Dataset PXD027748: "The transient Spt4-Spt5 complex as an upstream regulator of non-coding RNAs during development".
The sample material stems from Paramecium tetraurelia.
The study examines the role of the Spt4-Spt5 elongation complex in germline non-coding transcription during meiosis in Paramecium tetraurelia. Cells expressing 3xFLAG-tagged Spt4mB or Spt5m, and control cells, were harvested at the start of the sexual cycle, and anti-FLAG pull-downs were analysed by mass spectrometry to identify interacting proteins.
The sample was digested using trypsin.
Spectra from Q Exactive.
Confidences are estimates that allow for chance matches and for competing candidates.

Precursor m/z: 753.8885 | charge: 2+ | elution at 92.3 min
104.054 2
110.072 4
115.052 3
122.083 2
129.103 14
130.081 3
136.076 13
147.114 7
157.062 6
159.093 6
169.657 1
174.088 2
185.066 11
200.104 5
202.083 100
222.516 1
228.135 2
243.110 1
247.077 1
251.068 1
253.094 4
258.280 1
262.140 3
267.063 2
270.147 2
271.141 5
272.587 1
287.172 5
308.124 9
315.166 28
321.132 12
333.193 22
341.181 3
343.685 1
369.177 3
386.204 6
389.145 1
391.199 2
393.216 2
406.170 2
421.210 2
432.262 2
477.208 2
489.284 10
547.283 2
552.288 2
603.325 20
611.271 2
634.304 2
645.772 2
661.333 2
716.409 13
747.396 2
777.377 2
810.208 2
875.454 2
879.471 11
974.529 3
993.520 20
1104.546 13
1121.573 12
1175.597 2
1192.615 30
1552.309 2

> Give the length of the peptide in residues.
It contains 13 residues.

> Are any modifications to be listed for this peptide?
None to report.

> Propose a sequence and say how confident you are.
1. SNIAQNYINGVWK (99%)

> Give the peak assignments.
129.10 = y1-H2O | 136.08 = imm(Y) | 147.11 = y1 | 159.09 = imm(W) | 174.09 = a2 | 200.10 = int(AQ) | 202.08 = b2 | 228.14 = int(NI) | 243.11 = int(QN) | 271.14 = int(NGV) | 287.17 = a3 | 315.17 = b3 | 333.19 = y2 | 369.18 = b4-NH3 | 386.20 = b4 | 391.20 = int(NYI) | 406.17 = int(QNY) | 432.26 = y3 | 477.21 = int(AQNY) | 489.28 = y4 | 603.33 = y5 | 611.27 = b6-NH3 | 716.41 = y6 | 879.47 = y7 | 993.52 = y8 | 1104.55 = y9-NH3 | 1121.57 = y9 | 1175.60 = y10-NH3 | 1192.62 = y10

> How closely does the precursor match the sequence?
The error is -0.2 ppm relative to the theoretical m/z of 753.8886.

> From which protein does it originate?
methylmalonate-semialdehyde dehydrogenase (CoA acylating) (GSPATT00011935001, A0CZZ4), residues 14 to 26 (not unique: other genes encoding it, 1).